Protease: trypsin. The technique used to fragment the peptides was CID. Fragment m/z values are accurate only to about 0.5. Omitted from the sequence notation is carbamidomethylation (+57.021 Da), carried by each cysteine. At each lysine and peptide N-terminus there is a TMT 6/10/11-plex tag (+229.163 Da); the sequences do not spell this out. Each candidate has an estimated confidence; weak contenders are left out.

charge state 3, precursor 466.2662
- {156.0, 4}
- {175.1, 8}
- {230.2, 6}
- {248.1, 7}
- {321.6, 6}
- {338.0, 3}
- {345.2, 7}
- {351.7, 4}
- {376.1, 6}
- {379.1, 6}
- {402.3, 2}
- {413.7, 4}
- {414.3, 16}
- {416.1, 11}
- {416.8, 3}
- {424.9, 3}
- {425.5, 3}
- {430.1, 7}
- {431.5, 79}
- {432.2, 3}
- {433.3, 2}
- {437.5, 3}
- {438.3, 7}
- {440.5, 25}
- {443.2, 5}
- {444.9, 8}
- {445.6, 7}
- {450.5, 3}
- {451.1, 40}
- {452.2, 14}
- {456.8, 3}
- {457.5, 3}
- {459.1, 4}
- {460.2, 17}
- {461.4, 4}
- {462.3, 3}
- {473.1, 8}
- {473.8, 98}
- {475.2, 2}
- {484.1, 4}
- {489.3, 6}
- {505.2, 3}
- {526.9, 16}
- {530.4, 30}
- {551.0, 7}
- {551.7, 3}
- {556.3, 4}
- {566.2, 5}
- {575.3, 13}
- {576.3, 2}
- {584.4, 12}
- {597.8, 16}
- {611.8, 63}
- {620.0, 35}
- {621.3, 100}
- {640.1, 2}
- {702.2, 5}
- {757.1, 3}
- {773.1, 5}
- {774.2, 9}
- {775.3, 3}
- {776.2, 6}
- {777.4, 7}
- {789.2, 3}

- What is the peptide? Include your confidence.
  DKEDLYR
Assignment confidence: very strong
Could also be: none

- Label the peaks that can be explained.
  175.1: y1
338.0: y2
345.2: b1
416.1: b3++
451.1: y3
452.2: y3 isotope
460.2: prec-H2O+++
473.8: b4++
526.9: y6++
530.4: b5++
566.2: y4
611.8: b6++

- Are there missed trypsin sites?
  Number missed: 1, directly after K2.

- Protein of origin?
  Uncharacterized protein (2310061I04Rik, Q3UM69), residues 272 to 278.

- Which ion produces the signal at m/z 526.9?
  The peak at m/z 526.9 is the ion y6++, which here means the last 6 residues (KEDLYR), charge 2+.